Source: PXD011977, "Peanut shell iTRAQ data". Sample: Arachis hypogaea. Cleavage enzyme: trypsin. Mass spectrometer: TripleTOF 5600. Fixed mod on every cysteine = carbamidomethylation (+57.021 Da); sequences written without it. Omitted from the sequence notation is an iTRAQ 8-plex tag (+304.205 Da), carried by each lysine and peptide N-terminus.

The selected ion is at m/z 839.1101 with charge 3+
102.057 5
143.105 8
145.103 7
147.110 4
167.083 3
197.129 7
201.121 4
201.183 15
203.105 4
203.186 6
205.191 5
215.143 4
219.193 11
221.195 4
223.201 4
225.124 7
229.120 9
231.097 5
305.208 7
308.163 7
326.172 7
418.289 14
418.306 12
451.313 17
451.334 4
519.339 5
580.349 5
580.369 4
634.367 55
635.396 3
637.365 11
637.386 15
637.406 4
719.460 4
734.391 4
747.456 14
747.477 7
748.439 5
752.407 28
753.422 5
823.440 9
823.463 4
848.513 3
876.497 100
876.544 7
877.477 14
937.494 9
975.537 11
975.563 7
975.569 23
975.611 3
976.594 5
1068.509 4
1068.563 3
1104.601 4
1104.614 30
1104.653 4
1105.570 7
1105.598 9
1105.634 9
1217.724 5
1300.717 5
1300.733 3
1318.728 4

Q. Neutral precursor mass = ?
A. Mass (neutral) 2514.308 Da, computed as (m/z − 1.00728) × 3.

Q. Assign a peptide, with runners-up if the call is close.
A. LTDIEVELTEMNAN(+0.98)GEK - 0.99

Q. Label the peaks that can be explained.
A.
b5 876.497
b3 634.367
b7 1104.614
y4 752.407
b6 975.569
y1 451.313
y3 637.386
b1 418.289
b4 747.456
internal DI 229.120
y5 823.440
y6 937.494
b2 519.339
internal TE 231.097
b9 1318.728
y7 1068.509
y2 580.369
a4 719.460
internal DI-CO 201.121
y4-H2O 734.391
b9-H2O 1300.733

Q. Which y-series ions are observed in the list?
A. y1, y2, y3, y4, y5, y6 and y7.

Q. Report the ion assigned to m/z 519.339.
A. m/z 519.339 represents b2, namely the first 2 residues (LT), charge 1+.